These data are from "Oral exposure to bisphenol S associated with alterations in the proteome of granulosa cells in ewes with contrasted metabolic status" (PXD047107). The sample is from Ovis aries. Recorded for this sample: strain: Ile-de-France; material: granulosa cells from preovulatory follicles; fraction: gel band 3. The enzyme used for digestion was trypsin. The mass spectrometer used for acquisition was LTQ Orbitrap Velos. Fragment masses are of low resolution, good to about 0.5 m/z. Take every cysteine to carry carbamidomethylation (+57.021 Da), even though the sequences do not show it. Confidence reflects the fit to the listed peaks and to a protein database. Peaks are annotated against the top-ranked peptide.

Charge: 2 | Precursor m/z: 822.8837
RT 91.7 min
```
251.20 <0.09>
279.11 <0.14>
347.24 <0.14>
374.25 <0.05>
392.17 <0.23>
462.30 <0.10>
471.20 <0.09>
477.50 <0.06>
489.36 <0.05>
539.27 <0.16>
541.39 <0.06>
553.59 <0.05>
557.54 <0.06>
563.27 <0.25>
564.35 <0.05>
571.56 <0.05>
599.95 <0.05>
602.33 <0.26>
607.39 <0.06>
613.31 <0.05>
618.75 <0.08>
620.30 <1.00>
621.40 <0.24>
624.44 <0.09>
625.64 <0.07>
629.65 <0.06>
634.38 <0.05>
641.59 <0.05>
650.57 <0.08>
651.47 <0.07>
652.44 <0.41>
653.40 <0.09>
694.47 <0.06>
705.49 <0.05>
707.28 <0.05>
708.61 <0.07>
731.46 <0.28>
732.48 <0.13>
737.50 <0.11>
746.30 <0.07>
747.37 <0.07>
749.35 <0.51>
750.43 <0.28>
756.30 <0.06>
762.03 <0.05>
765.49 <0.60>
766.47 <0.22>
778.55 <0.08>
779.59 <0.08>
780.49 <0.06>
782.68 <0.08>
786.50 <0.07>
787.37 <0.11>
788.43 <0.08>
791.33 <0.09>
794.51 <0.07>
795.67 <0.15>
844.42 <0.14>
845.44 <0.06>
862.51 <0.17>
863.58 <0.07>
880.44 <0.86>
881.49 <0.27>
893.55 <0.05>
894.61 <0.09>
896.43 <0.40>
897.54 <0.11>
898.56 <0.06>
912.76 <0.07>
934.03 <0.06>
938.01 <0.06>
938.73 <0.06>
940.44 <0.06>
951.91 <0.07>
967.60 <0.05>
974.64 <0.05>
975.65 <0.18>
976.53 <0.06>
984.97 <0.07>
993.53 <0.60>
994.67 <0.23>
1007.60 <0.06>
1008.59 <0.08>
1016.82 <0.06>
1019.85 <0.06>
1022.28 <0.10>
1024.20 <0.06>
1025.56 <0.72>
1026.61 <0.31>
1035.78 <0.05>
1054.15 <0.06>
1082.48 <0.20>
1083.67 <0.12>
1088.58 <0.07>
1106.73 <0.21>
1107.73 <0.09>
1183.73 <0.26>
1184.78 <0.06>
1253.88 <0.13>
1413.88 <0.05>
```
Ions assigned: 347.24 y3 | 462.30 y4 | 563.27 y5 | 620.30 y6 | 749.35 y7 | 880.44 y8 | 993.53 y9 | 279.11 b2 | 392.17 b3 | 539.27 b4 | 652.44 b5 | 765.49 b6 | 896.43 b7 | 1025.56 b8 | 1082.48 b9 | 1183.73 b10 | 602.33 y6-H2O | 1088.58 y10-H2O | 374.25 b3-H2O | 634.38 b5-H2O | 747.37 b6-H2O | 1007.60 b8-H2O | 251.20 a2 | 624.44 a5 | 737.50 a6 | 564.35 y5 M+1 | 621.40 y6 M+1 | 653.40 b5 M+1 | 750.43 y7 M+1 | 766.47 b6 M+1 | 881.49 y8 M+1 | 897.54 b7 M+1 | 994.67 y9 M+1 | 1026.61 b8 M+1 | 1083.67 b9 M+1 | 1184.78 b10 M+1
Matches: {"DYLFLLMEGTDDGR": "99%"}
PTMs: none | Elemental formula: C72H109N17O25S | Share of listed intensity explained: 65% | Cleavages seen: 10 of 13 | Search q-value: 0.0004 | Order not shown by the fragments: D1-Y2, D12-R14